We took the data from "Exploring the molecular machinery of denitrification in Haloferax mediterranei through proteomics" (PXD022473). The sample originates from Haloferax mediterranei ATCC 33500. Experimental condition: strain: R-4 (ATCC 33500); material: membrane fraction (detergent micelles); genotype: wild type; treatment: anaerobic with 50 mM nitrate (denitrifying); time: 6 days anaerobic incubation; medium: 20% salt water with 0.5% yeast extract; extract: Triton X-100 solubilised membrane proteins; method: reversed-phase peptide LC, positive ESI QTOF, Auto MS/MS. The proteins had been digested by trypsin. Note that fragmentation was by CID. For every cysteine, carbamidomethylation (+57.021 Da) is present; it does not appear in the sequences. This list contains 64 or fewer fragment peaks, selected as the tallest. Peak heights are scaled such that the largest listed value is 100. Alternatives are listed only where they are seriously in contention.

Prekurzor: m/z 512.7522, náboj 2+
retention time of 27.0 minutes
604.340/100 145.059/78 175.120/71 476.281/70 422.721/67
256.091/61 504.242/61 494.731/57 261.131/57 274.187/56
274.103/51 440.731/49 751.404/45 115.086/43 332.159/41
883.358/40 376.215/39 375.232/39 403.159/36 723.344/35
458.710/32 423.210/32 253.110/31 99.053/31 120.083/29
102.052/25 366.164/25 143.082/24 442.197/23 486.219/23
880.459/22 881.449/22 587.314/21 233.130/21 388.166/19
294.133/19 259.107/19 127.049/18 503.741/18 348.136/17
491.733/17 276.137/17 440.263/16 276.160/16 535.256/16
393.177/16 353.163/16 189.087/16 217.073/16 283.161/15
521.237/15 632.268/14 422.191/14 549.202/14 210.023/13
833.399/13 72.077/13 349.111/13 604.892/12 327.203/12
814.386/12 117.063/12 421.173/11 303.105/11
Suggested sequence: GSEFQTTVR [probable]
PTMs: none
Precursor mass error: -8.5 ppm
Explained intensity: 47%
Residues whose order the peaks leave open: G1-S2
Labelled peaks: {"120.083": "imm. F", "127.049": "b2-H2O", "145.059": "b2", "175.120": "y1", "256.091": "b3-H2O", "274.103": "b3", "274.187": "y2", "375.232": "y3", "376.215": "y6²⁺", "393.177": "a4", "403.159": "b4-H2O", "421.173": "b4", "440.731": "y7²⁺", "476.281": "y4", "504.242": "prec-NH3²⁺", "587.314": "y5-NH3", "604.340": "y5", "632.268": "b6-H2O", "751.404": "y6", "880.459": "y7"}